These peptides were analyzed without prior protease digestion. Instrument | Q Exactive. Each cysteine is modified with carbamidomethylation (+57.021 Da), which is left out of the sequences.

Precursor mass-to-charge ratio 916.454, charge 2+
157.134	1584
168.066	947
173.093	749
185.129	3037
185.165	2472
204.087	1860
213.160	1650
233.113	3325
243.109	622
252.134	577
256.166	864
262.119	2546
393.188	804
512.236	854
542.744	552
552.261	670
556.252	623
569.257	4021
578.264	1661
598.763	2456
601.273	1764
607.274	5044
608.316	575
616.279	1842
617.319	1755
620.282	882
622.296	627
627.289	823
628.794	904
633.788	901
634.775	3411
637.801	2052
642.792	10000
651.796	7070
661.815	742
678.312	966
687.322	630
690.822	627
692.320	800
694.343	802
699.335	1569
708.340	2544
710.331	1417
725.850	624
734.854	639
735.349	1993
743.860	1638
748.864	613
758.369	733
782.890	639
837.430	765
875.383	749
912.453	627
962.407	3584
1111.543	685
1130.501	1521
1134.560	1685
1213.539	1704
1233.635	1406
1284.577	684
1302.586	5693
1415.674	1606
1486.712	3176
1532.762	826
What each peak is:
233.113	y2
262.119	b2
875.383	b7
962.407	b8
1130.501	b10
616.279	b11++
1302.586	b12
651.796	b12++
1415.674	b13
708.340	b13++
1486.712	b14
743.860	b14++
1213.539	b11-H2O
607.274	b11-H2O++
1284.577	b12-H2O
642.792	b12-H2O++
699.335	b13-H2O++
734.854	b14-H2O++
735.349	b14-NH3++
157.134	internal AL-CO
173.093	internal AT
185.129	internal AL
185.165	internal IV-CO
213.160	internal IV
243.109	internal NQ
256.166	internal ALA
393.188	internal HSPA
Shortlist:
- FNNQAYHSPATALAIVD | 0.99
Modifications: none
Chemical formula: C82H122N22O26
Explained intensity: 62%
Bonds covered: 9 of 16
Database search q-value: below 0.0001
Order not shown by the fragments: F1-N2, N3-H7, P9-A10, V16-D17